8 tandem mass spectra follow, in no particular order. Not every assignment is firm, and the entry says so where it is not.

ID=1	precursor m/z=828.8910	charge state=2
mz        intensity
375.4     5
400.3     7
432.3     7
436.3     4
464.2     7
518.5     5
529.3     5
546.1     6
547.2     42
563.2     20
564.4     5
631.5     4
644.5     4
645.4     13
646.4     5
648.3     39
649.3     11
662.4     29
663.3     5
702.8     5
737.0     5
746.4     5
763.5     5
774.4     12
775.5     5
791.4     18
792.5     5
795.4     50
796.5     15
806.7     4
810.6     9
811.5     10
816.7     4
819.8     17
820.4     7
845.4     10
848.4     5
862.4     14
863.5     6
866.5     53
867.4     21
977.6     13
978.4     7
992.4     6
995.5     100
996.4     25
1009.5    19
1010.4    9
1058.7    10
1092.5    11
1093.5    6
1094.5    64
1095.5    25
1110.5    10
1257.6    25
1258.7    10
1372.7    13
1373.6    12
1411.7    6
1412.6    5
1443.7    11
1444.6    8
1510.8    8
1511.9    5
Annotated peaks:
y(3)+ 375.4
b(4)+ 400.3
y(4)+ 432.3
y(5)-H2O+ 529.3
b(5)-NH3+ 546.1
y(5)+ 547.2
b(5)+ 563.2
b(5)+ 13C 564.4
b(6)-H2O+ 644.5
b(6)-NH3+ 645.4
b(6)-NH3+ 13C 646.4
y(6)+ 648.3
y(6)+ 13C 649.3
b(6)+ 662.4
b(6)+ 13C 663.3
b(7)-NH3+ 774.4
b(7)-NH3+ 13C 775.5
b(7)+ 791.4
b(7)+ 13C 792.5
y(7)+ 795.4
y(7)+ 13C 796.5
parent-H2O++ 819.8
b(8)-NH3+ 845.4
y(8)-H2O+ 848.4
b(8)+ 862.4
b(8)+ 13C 863.5
y(8)+ 866.5
y(8)+ 13C 867.4
y(9)-H2O+ 977.6
b(9)-NH3+ 992.4
y(9)+ 995.5
y(9)+ 13C 996.4
b(9)+ 1009.5
b(9)+ 13C 1010.4
b(10)-H2O+ 1092.5
y(10)+ 1094.5
y(10)+ 13C 1095.5
b(10)+ 1110.5
y(11)+ 1257.6
y(11)+ 13C 1258.7
y(12)+ 1372.7
y(12)+ 13C 1373.6
b(13)+ 1411.7
b(13)+ 13C 1412.6
y(13)+ 1443.7
y(13)+ 13C 1444.6
b(14)+ 1510.8
b(14)+ 13C 1511.9
Leading candidate: VNADYVEAFTN(+0.98)GEVK
Estimated confidence: 95%
Alternatives: none found
Intensity explained: 89%

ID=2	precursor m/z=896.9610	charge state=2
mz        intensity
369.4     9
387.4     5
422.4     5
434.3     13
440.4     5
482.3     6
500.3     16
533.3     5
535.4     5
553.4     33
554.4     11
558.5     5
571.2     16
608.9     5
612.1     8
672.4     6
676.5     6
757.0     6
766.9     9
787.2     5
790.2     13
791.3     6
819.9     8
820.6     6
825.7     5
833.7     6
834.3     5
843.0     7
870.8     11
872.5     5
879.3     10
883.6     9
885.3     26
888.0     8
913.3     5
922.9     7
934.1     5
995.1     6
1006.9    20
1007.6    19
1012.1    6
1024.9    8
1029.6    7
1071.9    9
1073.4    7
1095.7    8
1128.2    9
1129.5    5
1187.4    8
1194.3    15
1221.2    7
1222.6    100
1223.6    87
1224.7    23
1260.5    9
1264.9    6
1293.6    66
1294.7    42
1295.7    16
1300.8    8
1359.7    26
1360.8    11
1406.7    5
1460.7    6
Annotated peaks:
b(4)-H2O+ 369.4
b(4)+ 387.4
y(3)+ 434.3
b(5)-H2O+ 482.3
b(5)+ 500.3
y(4)+ 533.3
b(6)-H2O+ 553.4
b(6)-H2O+ 13C 554.4
b(6)+ 571.2
y(11)++ 612.1
y(15)++ 790.2
parent-H2O++ 888.0
y(11)+ 1222.6
y(11)+ 13C 1223.6
b(13)+ 1260.5
y(12)+ 1293.6
y(12)+ 13C 1294.7
b(14)+ 1359.7
b(14)+ 13C 1360.8
y(13)+ 1406.7
Leading candidate: TITAIAPDSN(+0.98)GFAVTWK
Estimated confidence: 85%
Alternatives: none found
Intensity explained: 57%

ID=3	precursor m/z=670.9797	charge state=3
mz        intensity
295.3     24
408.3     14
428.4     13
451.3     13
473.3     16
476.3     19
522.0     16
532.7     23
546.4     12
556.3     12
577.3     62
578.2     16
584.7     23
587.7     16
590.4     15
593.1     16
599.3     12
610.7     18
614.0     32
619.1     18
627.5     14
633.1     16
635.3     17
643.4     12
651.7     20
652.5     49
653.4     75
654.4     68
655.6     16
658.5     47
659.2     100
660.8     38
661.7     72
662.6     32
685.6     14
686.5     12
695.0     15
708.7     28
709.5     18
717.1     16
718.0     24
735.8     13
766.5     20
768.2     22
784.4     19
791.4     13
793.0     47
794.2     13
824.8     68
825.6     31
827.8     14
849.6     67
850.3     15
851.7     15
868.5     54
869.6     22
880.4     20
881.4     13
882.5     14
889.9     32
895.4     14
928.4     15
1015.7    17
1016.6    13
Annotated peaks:
b(2)+ 295.3
b(3)+ 408.3
y(4)+ 476.3
b(8)++ 546.4
y(5)+ 577.3
y(5)+ 13C 578.2
y(10)++ 599.3
b(10)++ 660.8
b(12)++ 768.2
y(7)+ 791.4
b(7)+ 928.4
Leading candidate: FFINYQDYQTLTDADR isolated at M+1
Estimated confidence: 99%
Alternatives: none found
Intensity explained: 15%

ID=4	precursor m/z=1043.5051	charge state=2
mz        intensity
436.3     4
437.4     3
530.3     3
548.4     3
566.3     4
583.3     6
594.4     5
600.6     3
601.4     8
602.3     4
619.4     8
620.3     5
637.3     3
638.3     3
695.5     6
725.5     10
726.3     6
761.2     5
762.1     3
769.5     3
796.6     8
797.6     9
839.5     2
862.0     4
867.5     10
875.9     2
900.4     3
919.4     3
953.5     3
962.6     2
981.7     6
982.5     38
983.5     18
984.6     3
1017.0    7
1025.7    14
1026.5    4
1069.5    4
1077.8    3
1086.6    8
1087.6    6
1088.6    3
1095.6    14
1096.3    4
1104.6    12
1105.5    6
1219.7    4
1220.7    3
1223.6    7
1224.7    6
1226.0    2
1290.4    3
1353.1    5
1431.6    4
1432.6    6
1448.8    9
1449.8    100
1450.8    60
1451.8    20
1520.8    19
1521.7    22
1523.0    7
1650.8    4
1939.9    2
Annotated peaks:
y(4)+ 436.3
b(5)+ 566.3
y(6)+ 594.4
b(6)-H2O+ 619.4
b(6)+ 637.3
y(7)+ 695.5
y(14)++ 725.5
y(8)+ 796.6
y(9)+ 867.5
y(17)++ 875.9
y(18)++ 919.4
y(10)+ 982.5
y(10)+ 13C 983.5
b(10)-H2O+ 1086.6
y(11)+ 1095.6
b(10)+ 1104.6
b(10)+ 13C 1105.5
b(11)+ 1219.7
b(11)+ 13C 1220.7
y(12)+ 1223.6
y(12)+ 13C 1224.7
y(14)+ 1449.8
y(14)+ 13C 1450.8
y(15)+ 1520.8
y(15)+ 13C 1521.7
b(16)+ 1650.8
b(19)+ 1939.9
Leading candidate: TFSTEAPEQIN(+0.98)ATTSAAAFK
Estimated confidence: 98%
Alternatives: none found
Intensity explained: 67%

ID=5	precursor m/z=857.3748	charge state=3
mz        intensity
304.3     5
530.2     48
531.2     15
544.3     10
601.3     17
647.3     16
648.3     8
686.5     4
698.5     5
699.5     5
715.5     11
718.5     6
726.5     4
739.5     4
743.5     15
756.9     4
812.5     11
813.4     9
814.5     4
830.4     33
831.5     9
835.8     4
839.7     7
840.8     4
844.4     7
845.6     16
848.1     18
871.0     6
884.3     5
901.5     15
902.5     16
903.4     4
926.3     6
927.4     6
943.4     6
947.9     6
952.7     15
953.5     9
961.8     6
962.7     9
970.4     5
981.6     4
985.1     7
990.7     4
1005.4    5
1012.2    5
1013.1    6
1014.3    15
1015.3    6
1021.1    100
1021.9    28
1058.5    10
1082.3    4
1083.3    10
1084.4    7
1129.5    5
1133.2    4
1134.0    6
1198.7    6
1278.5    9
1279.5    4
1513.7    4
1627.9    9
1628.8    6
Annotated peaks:
y(2)+ 304.3
y(4)+ 530.2
y(4)+ 13C 531.2
b(5)+ 544.3
y(5)+ 601.3
y(6)+ 715.5
b(14)++ 756.9
y(7)+ 830.4
y(7)+ 13C 831.5
b(16)++ 871.0
b(9)+ 902.5
b(9)+ 13C 903.4
y(8)+ 943.4
y(18)++ 1014.3
b(19)++ 1021.1
y(9)+ 1058.5
y(10)+ 1129.5
b(21)++ 1134.0
b(22)++ 1198.7
b(12)+ 1278.5
b(12)+ 13C 1279.5
b(15)+ 1627.9
b(15)+ 13C 1628.8
Leading candidate: VMAEIN(+0.98)GGEFNDYADIDNAPEER
Estimated confidence: 85%
Alternatives: VMAEINGGEFN(+0.98)DYADIDNAPEER (15%)
The site of the modification is ambiguous.
Intensity explained: 52%

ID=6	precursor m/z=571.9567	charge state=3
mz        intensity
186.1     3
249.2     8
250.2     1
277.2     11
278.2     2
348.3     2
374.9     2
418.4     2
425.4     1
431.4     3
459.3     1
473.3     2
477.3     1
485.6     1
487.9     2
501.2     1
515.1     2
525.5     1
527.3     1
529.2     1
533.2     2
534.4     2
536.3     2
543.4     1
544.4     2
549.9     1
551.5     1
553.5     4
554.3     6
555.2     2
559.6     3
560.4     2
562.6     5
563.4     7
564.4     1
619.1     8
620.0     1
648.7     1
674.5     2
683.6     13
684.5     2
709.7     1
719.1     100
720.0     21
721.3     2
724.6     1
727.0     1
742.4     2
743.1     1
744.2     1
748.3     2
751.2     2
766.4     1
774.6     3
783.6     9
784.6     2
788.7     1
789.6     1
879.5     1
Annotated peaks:
a(2)+ 249.2
b(2)+ 277.2
b(3)+ 348.3
y(7)++ 374.9
y(8)++ 431.4
y(5)+ 533.2
y(11)++ 619.1
y(12)-H2O++ 674.5
y(12)++ 683.6
y(13)++ 719.1
y(14)-H2O++ 774.6
y(14)++ 783.6
Leading candidate: FEAEVYILSKDEGGR isolated at M+1
Estimated confidence: 85%
Alternatives: FEAEIYVLSKDEGGR isolated at M+1 (10%)
Another sequence also explains some of the peaks.
Intensity explained: 61%

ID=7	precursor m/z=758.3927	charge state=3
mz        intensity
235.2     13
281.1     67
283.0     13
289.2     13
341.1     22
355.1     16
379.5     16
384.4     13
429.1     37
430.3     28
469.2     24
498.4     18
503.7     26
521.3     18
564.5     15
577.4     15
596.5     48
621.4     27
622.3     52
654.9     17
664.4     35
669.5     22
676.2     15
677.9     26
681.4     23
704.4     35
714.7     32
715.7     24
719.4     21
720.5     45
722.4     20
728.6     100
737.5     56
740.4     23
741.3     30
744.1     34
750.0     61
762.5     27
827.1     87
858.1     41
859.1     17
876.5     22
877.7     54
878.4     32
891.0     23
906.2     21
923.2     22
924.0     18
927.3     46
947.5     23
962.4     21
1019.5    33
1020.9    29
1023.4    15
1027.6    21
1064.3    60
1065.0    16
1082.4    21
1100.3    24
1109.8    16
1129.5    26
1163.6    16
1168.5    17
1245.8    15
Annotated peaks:
b(4)+ 429.1
y(6)+ 621.4
b(13)-H2O++ 654.9
y(7)+ 720.5
b(17)++ 827.1
y(9)+ 876.5
b(18)++ 877.7
y(19)++ 923.2
y(10)+ 947.5
b(21)++ 1020.9
b(10)+ 1027.6
b(22)++ 1064.3
Leading candidate: DALENSNIAVN(+0.98)IAAGVVTSQASK
Estimated confidence: 40%
Alternatives: DALEN(+0.98)SNIAVNIAAGVVTSQASK (15%); DALENSN(+0.98)IAVNIAAGVVTSQASK (15%)
The site of the modification is ambiguous.

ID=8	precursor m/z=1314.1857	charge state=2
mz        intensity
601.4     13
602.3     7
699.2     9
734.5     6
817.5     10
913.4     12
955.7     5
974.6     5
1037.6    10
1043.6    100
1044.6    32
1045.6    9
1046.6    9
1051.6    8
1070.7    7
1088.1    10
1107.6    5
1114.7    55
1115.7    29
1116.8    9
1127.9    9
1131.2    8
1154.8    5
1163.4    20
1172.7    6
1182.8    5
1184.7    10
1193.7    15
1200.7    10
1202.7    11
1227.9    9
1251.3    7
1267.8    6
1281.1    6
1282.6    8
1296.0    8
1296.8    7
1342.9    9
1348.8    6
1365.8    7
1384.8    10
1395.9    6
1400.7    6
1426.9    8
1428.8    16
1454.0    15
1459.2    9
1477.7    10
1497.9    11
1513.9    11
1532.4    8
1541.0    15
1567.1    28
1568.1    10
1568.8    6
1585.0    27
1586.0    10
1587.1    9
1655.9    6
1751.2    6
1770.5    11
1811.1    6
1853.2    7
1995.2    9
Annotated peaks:
y(6)+ 601.4
y(8)+ 817.5
y(10)+ 1043.6
y(10)+ 13C 1044.6
y(11)+ 1114.7
y(11)+ 13C 1115.7
a(11)+ 1172.7
b(11)-H2O+ 1182.8
b(11)+ 1200.7
y(12)+ 1227.9
b(13)+ 1400.7
b(14)+ 1513.9
y(15)+ 1541.0
b(15)+ 1585.0
b(15)+ 13C 1586.0
b(17)+ 1811.1
y(18)-NH3+ 1853.2
Leading candidate: IETDIDATEVILSLAPETN(+0.98)GQVAVK
Estimated confidence: 75%
Alternatives: none found

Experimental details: Species listed for the study: Bathymodiolus thermophilus and Bathymodiolus azoricus. Recorded for this sample: material: gill tissue. The digest was prepared with trypsin. Fragment masses are of low resolution, good to about 0.5 m/z.